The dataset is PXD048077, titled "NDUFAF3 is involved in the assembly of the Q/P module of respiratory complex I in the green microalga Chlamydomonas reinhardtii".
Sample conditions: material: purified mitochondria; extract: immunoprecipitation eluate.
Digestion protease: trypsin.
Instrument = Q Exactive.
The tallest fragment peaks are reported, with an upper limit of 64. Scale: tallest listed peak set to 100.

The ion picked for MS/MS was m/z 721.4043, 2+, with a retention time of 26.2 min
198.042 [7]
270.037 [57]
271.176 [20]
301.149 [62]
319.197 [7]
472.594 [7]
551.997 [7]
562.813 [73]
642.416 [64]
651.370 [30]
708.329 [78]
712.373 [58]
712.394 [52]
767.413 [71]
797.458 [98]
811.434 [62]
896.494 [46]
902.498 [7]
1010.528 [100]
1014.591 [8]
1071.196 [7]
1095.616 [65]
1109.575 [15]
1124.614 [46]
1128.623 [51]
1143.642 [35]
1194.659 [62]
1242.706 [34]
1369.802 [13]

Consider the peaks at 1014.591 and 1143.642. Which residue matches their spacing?
The match is glutamate (E): gap 129.051, residue mass 129.043.

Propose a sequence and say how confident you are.
GAAVEDRTPLLATK (confidence 0.99)

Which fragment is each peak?
319.197 [y3]; 642.416 [y6]; 712.394 [p-H2O++]; 1010.528 [b10]; 1014.591 [y9]; 1143.642 [y10]; 1194.659 [b12]; 1242.706 [y11]

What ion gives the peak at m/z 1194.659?
Assignment for m/z 1194.659: b12, i.e. the first 12 residues (GAAVEDRTPLLA), charge 1+.

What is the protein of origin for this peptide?
Acetyl-coenzyme A synthetase (CHLRE_07g353450v5, A8JFR9), residues 14 to 27.

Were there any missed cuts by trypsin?
Yes, 1: after R7.

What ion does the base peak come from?
It is b10 at m/z 1010.528: the first 10 residues (GAAVEDRTPL), charge 1+.